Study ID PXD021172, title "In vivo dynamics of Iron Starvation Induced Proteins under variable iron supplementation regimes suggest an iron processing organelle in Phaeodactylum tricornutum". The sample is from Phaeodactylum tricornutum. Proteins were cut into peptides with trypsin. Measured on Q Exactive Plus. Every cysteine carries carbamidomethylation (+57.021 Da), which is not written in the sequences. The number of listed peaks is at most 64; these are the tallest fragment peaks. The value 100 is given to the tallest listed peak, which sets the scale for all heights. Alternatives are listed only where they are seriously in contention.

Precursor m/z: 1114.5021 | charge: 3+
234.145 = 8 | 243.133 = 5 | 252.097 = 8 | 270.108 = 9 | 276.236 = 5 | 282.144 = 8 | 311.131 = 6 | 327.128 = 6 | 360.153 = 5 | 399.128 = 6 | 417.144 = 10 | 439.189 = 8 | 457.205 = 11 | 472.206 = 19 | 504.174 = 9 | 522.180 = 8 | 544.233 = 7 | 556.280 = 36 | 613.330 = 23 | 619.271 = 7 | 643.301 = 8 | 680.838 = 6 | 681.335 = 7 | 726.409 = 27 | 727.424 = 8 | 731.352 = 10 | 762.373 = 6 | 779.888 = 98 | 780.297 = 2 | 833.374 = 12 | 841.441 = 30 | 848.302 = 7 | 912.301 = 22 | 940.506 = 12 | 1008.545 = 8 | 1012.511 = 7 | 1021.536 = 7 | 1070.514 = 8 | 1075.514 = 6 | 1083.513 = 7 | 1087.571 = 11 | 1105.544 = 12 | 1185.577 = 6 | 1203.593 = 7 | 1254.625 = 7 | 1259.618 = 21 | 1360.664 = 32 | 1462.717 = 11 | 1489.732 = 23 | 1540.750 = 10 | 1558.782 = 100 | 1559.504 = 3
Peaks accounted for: 234.145 (y2) | 243.133 (int EL) | 270.108 (b3-H2O) | 417.144 (b4-H2O) | 504.174 (b5-H2O) | 522.180 (b5) | 613.330 (y5) | 619.271 (int PTTGDF) | 680.838 (y12++) | 681.335 (y12++ iso1) | 726.409 (y6) | 731.352 (y13++) | 779.888 (y14++) | 841.441 (y7) | 848.302 (b8-CH4SO) | 912.301 (b8) | 940.506 (y8) | 1087.571 (y9) | 1185.577 (y10-NH3) | 1259.618 (y11) | 1360.664 (y12) | 1540.750 (y14-H2O) | 1558.782 (y14)
Peptide candidates:
- (+42.01)-ASSM(+15.99)SM(+15.99)NETGASPSSGGAVPTTGDFVDLHELSK | 90%
Modified residues: acetylation on the N-terminus, oxidation on M4 and oxidation on M6 | Intensity explained: 64% | Bond coverage: 12 of 32 | From protein: Uncharacterized protein (PTTT1_LOCUS60, A0A8J9T3R9) | Protein positions: 2-34 | Species: Phaeodactylum tricornutum